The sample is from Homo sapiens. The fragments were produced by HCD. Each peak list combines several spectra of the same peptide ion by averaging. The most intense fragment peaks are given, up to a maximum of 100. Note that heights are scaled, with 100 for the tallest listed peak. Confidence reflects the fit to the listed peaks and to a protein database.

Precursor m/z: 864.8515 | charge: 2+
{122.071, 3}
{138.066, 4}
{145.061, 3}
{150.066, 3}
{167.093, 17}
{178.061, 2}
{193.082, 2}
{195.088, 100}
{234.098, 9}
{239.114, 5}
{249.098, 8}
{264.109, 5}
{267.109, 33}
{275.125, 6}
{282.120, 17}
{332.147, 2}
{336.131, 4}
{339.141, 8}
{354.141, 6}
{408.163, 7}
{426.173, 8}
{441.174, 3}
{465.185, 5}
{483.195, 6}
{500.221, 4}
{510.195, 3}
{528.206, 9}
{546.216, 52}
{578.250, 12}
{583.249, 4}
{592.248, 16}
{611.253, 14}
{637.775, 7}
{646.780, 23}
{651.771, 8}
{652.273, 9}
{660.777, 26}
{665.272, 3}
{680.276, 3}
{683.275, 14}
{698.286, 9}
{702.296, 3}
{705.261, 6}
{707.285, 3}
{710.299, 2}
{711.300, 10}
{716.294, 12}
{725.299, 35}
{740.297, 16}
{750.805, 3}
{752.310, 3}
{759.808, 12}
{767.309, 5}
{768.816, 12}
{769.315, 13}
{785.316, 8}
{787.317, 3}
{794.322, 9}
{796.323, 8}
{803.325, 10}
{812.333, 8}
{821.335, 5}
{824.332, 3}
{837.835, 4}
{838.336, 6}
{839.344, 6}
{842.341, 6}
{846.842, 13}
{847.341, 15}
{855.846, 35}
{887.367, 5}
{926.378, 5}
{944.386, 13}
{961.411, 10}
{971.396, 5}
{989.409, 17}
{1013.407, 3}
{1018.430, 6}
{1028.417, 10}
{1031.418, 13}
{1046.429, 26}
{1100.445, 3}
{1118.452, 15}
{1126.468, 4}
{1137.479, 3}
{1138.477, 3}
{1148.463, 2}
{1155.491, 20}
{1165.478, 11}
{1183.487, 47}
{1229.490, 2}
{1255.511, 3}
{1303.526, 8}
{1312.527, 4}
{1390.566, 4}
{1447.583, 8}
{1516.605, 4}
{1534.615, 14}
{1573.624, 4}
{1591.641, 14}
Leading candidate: HGSGSGQSSGFGHHESSS (confident, 99%)
Modified residues: none
Elemental formula: C68H97N25O29
Source protein: Hornerin (HRNR, Q86YZ3)
Organism: Homo sapiens
What each peak is:
m/z 195.088: b(2)
m/z 546.216: y(5)
m/z 1183.487: b(13)
m/z 725.299: b(15)^2+
m/z 855.846: precursor-H2O^2+
m/z 267.109: HE internal
m/z 660.777: b(14)^2+
m/z 1046.429: b(12)
m/z 1155.491: a(13)
m/z 989.409: b(11)
m/z 167.093: a(2)
m/z 282.120: b(3)
m/z 592.248: b(13)^2+
m/z 740.297: y(7)
m/z 1118.452: y(11)
m/z 1591.641: y(17)
m/z 1534.615: y(16)
m/z 611.253: b(7)
m/z 683.275: y(6)
m/z 944.386: y(9)
m/z 769.315: b(16)^2+ iso1
m/z 1031.418: y(10)
m/z 768.816: b(16)^2+
m/z 716.294: b(15)-H2O^2+
m/z 759.808: b(16)-H2O^2+
m/z 1165.478: b(13)-H2O
m/z 803.325: b(17)-H2O^2+
m/z 1028.417: b(12)-H2O
m/z 961.411: a(11)
m/z 528.206: y(5)-H2O
m/z 652.273: y(13)^2+
m/z 698.286: b(8)
m/z 1447.583: y(15)
m/z 426.173: b(5)
m/z 785.316: b(9)
m/z 796.323: y(17)^2+
m/z 651.771: b(14)-H2O^2+
m/z 1303.526: y(13)
m/z 812.333: b(17)^2+
m/z 249.098: HE-H2O internal
m/z 339.141: b(4)
m/z 408.163: b(5)-H2O
m/z 275.125: HH internal
m/z 354.141: HES internal
m/z 483.195: b(6)
m/z 1018.430: a(12)
m/z 842.341: b(10)
m/z 887.367: y(8)
m/z 239.114: HE-CO internal
m/z 264.109: b(3)-H2O
m/z 465.185: b(6)-H2O
m/z 971.396: b(11)-H2O
m/z 926.378: y(9)-H2O
m/z 767.309: b(9)-H2O
m/z 1573.624: y(17)-H2O
m/z 1516.605: y(16)-H2O
m/z 336.131: HES-H2O internal
m/z 1390.566: y(14)
m/z 787.317: y(17)-H2O^2+
m/z 824.332: b(10)-H2O
m/z 1013.407: y(10)-H2O
m/z 680.276: b(8)-H2O
m/z 145.061: GS internal
m/z 441.174: HESS internal
m/z 1100.445: y(11)-H2O
m/z 193.082: y(2)
m/z 1229.490: y(12)-NH3
m/z 332.147: GHH internal